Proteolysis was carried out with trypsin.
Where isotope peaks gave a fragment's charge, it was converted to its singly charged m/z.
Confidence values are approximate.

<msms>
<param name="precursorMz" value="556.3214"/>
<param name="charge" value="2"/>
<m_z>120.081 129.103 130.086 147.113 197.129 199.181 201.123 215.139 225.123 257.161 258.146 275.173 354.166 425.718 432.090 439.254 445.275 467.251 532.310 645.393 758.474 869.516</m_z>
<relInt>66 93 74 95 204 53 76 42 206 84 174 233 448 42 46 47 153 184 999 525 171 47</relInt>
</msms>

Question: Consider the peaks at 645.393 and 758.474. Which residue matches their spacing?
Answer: That is a gap of 113.081, so it matches leucine or isoleucine (L/I) (residue mass 113.084).

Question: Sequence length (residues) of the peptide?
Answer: It contains 9 residues.

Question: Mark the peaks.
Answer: 129.10 = y1-H2O, 130.09 = y1-NH3, 147.11 = y1, 257.16 = y2-H2O, 258.15 = y2-NH3, 275.17 = y2, 354.17 = b3, 439.25 = a4, 467.25 = b4, 645.39 = y5, 758.47 = y6

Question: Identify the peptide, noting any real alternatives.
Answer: [Gln->pyro-Glu]-QEILEIKQK
How sure: 0.95

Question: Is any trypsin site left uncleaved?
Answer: Yes; the enzyme missed 1, after K7.